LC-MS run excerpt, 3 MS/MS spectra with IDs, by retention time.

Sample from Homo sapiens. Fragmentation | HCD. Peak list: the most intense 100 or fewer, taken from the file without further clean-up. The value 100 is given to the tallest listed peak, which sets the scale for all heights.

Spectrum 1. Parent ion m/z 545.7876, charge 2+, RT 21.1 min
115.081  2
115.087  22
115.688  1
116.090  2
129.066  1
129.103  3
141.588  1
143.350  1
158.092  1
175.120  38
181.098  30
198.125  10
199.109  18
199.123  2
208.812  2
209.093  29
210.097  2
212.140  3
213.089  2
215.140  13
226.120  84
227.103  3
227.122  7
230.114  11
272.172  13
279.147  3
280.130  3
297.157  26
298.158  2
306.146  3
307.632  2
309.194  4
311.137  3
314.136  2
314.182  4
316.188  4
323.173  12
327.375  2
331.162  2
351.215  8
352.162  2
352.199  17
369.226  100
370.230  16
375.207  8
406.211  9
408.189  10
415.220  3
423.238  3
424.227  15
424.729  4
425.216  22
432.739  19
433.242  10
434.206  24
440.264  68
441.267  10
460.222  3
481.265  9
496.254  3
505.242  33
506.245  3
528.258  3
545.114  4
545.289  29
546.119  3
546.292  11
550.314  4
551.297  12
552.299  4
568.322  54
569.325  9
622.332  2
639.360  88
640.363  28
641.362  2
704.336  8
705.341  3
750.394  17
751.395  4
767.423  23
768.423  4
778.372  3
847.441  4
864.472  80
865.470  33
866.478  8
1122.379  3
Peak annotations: y1 at 175.120; y2 at 272.172; y3 at 369.226; y4 at 440.264; y5 at 568.322; y6 at 639.360; y7 at 767.423; y8 at 864.472; y8²⁺ at 432.739; y9²⁺ at 481.265; b2 at 227.103; y1-NH3 at 158.092; y3-H2O at 351.215; y3-NH3 at 352.199; y4-NH3 at 423.238; y5-NH3 at 551.297; y6-NH3 at 622.332; y7-NH3 at 750.394; y8-NH3 at 847.441; y8-NH3²⁺ at 424.227; b2-H2O at 209.093; b3-H2O at 306.146; b4-H2O at 434.206; b5-H2O at 505.242; b7-H2O at 704.336; a2 at 199.109; int PQ-CO at 198.125; int PQ at 226.120; int PQA at 297.157; int PPQ at 323.173; int PQAQ at 425.216; int PQAQA at 496.254; b2-H2O 13C at 210.097; int PQ 13C at 227.122; int PQA 13C at 298.158; y3 13C at 370.230; y8-NH3²⁺ 13C at 424.729; y8²⁺ 13C at 433.242; y4 13C at 441.267; b5-H2O 13C at 506.245; y5-NH3 13C at 552.299; y5 13C at 569.325; y6 13C at 640.363; y6 13C2 at 641.362; b7-H2O 13C at 705.341; y7-NH3 13C at 751.395; y7 13C at 768.423; y8 13C at 865.470; y8 13C2 at 866.478
Interpretation: EPPQAQAPPR
Assignment confidence: 0.99
Also possible: none
Theoretical neutral mass: 1089.5567 Da | Share of listed intensity explained: 82%

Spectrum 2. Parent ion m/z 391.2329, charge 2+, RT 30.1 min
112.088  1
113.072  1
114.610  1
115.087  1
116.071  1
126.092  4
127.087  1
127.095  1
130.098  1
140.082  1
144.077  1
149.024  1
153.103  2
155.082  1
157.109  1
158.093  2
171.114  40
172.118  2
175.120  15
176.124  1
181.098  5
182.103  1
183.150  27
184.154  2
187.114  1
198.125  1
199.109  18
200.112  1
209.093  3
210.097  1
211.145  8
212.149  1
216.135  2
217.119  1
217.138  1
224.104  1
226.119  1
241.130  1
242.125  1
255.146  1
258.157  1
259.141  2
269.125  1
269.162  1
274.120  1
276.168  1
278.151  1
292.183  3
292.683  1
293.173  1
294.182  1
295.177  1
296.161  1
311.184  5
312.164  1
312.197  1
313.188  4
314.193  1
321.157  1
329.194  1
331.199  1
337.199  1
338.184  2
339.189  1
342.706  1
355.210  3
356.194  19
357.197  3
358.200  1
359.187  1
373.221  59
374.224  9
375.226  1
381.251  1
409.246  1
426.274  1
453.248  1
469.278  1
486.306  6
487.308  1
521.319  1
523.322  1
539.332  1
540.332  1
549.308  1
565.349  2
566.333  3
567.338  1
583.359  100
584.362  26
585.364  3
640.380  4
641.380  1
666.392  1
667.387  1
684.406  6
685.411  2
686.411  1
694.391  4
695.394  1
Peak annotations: y1 at 175.120; y2 at 276.168; y3 at 373.221; y4 at 486.306; y5 at 583.359; y5²⁺ at 292.183; y6 at 684.406; y6²⁺ at 342.706; b2 at 199.109; b3 at 296.161; b4 at 409.246; y1-H2O at 157.109; y1-NH3 at 158.093; y2-H2O at 258.157; y2-NH3 at 259.141; y3-H2O at 355.210; y3-NH3 at 356.194; y4-NH3 at 469.278; y5-H2O at 565.349; y5-NH3 at 566.333; y6-H2O at 666.392; y6-NH3 at 667.387; b2-H2O at 181.098; b3-H2O at 278.151; a2 at 171.114; a4 at 381.251; int PI-CO at 183.150; int PI at 211.145; imm R-NH3 at 112.088; a2 13C at 172.118; y1 13C at 176.124; b2-H2O 13C at 182.103; int PI-CO 13C at 184.154; b2 13C at 200.112; int PI 13C at 212.149; y5²⁺ 13C at 292.683; y3-NH3 13C at 357.197; y3-NH3 13C2 at 358.200; y3 13C at 374.224; y3 13C2 at 375.226; y4 13C at 487.308; y5-NH3 13C at 567.338; y5 13C at 584.362; y5 13C2 at 585.364; y6 13C at 685.411; y6 13C2 at 686.411
Interpretation: PTPIPTR
Assignment confidence: 0.99
Also possible: none
Theoretical neutral mass: 780.4494 Da | Share of listed intensity explained: 87%

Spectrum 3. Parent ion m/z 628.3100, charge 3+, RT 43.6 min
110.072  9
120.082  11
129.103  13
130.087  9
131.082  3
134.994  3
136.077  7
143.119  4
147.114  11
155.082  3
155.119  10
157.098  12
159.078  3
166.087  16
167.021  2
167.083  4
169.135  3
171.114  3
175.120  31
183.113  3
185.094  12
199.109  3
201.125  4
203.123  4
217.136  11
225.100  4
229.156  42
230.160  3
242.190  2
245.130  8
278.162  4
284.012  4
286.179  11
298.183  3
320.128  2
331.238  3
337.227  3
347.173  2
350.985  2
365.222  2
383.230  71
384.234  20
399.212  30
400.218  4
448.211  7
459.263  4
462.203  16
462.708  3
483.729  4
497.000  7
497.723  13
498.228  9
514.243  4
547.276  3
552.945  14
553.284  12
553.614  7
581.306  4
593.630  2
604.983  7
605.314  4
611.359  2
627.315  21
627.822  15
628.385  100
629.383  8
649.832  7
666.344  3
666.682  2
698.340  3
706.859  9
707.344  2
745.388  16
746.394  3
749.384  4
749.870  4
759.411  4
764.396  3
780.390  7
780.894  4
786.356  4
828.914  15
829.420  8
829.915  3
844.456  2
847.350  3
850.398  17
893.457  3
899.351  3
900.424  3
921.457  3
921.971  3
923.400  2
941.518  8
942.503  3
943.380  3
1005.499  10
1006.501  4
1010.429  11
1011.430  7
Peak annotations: y1 at 175.120; y3 at 399.212; y4 at 514.243; y6 at 764.396; y9 at 1005.499; y10²⁺ at 581.306; y11²⁺ at 649.832; y12²⁺ at 706.859; y13²⁺ at 780.390; y14²⁺ at 828.914; y14³⁺ at 552.945; y12-NH3²⁺ at 698.340; a2 at 199.109; imm H at 110.072; imm F at 120.082; y3 13C at 400.218; y14³⁺ 13C at 553.284; y14³⁺ 13C2 at 553.614; y13²⁺ 13C at 780.894; y14²⁺ 13C at 829.420; y14²⁺ 13C2 at 829.915; y9 13C at 1006.501
Interpretation: (ac)-PSPFNHRPGSHLDSHR
Assignment confidence: 0.99
Also possible: none
Theoretical neutral mass: 1881.8983 Da | Share of listed intensity explained: 23%